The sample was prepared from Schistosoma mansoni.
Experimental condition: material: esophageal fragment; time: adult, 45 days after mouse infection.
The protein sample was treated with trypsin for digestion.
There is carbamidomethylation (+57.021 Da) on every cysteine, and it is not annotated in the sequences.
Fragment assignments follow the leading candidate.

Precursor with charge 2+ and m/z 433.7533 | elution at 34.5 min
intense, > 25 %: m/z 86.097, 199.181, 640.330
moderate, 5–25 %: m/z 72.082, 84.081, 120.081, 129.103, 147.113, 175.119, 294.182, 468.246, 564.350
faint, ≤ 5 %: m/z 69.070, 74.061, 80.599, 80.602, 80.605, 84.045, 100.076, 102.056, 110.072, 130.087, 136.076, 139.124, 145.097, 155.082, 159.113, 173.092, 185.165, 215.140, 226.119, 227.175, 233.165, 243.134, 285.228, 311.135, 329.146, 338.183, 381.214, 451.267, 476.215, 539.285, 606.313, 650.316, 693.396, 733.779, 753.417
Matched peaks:
86.10 → immonium L/I
640.33 → y6
199.18 → a2
120.08 → immonium F
129.10 → y1-H2O
468.25 → y4
294.18 → y2
84.08 → immonium K-NH3
147.11 → y1
381.21 → y3
173.09 → int(TA)
539.29 → y5
145.10 → int(TA-CO)
227.18 → b2
753.42 → y7
74.06 → immonium T
130.09 → y1-NH3
155.08 → int(TA-H2O)
215.14 → int(IT)
Possible peptides:
1) IITASSFK, probability 99%
Formula: C40H67N9O12
Calculated mass: 865.4909 Da
Explained intensity: 73%
Cleavages seen: 7 of 7